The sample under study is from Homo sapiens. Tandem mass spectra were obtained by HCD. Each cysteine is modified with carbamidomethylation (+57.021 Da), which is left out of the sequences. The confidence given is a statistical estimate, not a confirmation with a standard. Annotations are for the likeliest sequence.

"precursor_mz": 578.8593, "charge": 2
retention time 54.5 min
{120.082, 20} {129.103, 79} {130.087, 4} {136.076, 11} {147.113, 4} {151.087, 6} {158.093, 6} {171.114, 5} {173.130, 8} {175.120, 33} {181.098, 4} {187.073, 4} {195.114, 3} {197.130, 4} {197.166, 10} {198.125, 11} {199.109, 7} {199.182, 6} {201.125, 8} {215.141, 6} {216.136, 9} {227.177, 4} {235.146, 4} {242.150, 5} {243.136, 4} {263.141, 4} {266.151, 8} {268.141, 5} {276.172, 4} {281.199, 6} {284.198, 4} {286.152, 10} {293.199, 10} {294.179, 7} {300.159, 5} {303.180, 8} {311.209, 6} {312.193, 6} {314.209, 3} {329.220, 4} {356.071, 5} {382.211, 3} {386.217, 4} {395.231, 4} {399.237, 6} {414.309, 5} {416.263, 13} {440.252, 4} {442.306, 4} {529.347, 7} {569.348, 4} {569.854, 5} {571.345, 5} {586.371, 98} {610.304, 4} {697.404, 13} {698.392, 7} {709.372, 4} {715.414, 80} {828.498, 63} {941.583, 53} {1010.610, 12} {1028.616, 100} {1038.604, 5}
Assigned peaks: y1-NH3 158.093; int(GL) 171.114; int(SL-CO) 173.130; y1 175.120; int(EG) 187.073; b2-H2O 198.125; b2-NH3 199.109; int(LL-CO) 199.182; int(SL) 201.125; int(LE-CO) 215.141; b2 216.136; int(LL) 227.177; int(LQ) 242.150; int(LE) 243.136; int(GLL) 284.198; y2-NH3 286.152; int(LEG) 300.159; y2 303.180; b3-H2O 311.209; b3-NH3 312.193; int(SLL) 314.209; b3 329.220; y3-NH3 399.237; a4 414.309; y3 416.263; b4 442.306; y4 529.347; y5-NH3 569.348; p-H2O 2+ 569.854; b5 571.345; y5 586.371; y6-H2O 697.404; y6-NH3 698.392; y6 715.414; y7 828.498; y8 941.583; y9-H2O 1010.610; y9 1028.616
Rank 1: KSLLEGLLQR (99%)
Mods: none
Elemental formula: C51H93N15O15
Monoisotopic mass: 1155.6976 Da
Mass error: +5.6 ppm
Bond coverage: 9 of 9
Protein match: G protein-coupled receptor kinase 3 (GRK3, P35626)
Protein positions: 422-431